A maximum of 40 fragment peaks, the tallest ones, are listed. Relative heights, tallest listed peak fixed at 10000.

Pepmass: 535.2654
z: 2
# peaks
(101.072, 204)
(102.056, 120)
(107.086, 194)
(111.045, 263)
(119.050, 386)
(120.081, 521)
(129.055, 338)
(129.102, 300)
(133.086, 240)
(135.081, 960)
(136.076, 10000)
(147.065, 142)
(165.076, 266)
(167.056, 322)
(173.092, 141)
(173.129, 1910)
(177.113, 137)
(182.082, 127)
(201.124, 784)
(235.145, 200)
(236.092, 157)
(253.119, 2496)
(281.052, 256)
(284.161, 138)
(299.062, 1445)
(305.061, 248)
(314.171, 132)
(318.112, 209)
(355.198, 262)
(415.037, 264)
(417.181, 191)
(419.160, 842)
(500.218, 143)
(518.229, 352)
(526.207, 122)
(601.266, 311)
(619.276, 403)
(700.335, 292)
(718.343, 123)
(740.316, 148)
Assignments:
  136.076 imm. Y
  253.119 y(2)
  173.129 a(2)
  419.160 int TAMD
  201.124 b(2)
  619.276 b(6)
  601.266 b(6)-H2O
  700.335 b(7)-H2O
  355.198 b(4)-H2O
  318.112 int AMD
  417.181 int AMDV
  173.092 int TA
  284.161 b(3)-H2O
  314.171 int DVV
  718.343 b(7)
Peptide candidates:
  TVTAMDVVYA [0.80]
  something unlisted [0.20]

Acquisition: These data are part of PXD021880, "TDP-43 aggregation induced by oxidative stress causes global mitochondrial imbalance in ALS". The sample derives from Mus musculus. The digestion used trypsin. Spectrometer: Q Exactive HF. Peaks come from MaxQuant's processed lists, in which most multiply charged fragments are given as 1+.